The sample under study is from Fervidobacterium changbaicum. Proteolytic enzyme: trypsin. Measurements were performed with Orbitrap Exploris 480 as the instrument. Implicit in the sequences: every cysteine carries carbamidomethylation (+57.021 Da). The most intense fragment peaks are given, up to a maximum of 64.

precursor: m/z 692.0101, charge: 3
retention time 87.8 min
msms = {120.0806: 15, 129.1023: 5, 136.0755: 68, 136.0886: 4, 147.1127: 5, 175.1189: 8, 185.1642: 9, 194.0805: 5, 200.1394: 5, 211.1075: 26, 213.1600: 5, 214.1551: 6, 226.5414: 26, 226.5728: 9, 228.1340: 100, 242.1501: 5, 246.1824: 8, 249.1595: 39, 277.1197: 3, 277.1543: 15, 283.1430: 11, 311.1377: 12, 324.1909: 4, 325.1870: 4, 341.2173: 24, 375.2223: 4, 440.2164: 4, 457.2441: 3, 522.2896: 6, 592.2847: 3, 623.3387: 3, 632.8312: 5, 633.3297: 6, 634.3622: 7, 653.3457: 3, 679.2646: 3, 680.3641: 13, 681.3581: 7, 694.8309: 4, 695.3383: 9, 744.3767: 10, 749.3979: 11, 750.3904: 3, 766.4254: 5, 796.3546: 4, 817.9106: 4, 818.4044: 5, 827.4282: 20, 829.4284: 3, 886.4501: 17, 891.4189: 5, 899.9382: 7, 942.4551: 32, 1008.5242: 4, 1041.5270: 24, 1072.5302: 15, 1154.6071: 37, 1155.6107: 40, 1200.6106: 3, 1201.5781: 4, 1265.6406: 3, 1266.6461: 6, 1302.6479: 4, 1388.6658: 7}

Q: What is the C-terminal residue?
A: That is arginine (R).

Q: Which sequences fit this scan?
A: YLYFVSTQWHDAQLFR (99%)

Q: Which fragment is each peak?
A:
120.0806 → imm. F
136.0755 → imm. Y
175.1189 → y1
249.1595 → a2
277.1543 → b2
440.2164 → b3
592.2847 → y9-NH3^2+
634.3622 → y5
694.8309 → y11^2+
744.3767 → y12^2+
749.3979 → y6
817.9106 → y13^2+
886.4501 → y7
1072.5302 → y8
1200.6106 → y9
1388.6658 → y11
Apparently also in the isolation window: VQLVDFGTFEVK [z=2] - y1 147.1127, b2 228.1340, y2 246.1824, b3 341.2173, y3 375.2223, y4 522.2896, y5 623.3387, y6 680.3641, y7 827.4282, y8 942.4551, y9 1041.5270, y10 1154.6071